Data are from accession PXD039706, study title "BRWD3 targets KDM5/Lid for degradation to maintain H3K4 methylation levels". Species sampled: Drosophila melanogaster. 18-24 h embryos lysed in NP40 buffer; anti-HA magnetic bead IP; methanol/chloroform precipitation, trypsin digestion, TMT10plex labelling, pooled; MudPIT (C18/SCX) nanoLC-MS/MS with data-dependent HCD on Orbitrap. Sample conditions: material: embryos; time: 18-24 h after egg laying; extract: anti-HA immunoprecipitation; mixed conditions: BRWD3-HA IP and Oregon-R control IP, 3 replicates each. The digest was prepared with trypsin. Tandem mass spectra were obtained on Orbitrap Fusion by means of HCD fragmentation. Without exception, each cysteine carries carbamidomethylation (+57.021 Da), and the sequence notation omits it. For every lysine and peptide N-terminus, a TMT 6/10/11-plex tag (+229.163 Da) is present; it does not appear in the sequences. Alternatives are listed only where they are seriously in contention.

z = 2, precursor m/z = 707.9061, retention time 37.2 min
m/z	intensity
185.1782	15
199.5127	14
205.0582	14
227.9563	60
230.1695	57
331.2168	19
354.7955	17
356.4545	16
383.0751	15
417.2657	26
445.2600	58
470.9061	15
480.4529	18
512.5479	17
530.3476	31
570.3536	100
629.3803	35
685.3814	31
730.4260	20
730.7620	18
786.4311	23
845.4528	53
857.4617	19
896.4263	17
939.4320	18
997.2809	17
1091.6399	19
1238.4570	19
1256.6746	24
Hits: {"TNIATN(+0.98)GHK": "confident, 99%"}
Molecular formula: C55[13C]8H105N15[15N]2O19; Theoretical neutral mass: 1413.7982 Da; Intensity explained: 59%; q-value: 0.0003; Order taken from the database: G7-K9
Identified fragments:
185.1782	15	?
199.5127	14	?
205.0582	14	?
227.9563	60	?
230.1695	57	tag ion
331.2168	19	b1
354.7955	17	?
356.4545	16	?
383.0751	15	?
417.2657	26	a2
445.2600	58	b2
470.9061	15	?
480.4529	18	?
512.5479	17	?
530.3476	31	a3
570.3536	100	y3
629.3803	35	b4
685.3814	31	y4
730.4260	20	b5
730.7620	18	?
786.4311	23	y5
845.4528	53	b6
857.4617	19	y6
896.4263	17	?
939.4320	18	?
997.2809	17	?
1091.6399	19	?
1238.4570	19	?
1256.6746	24	?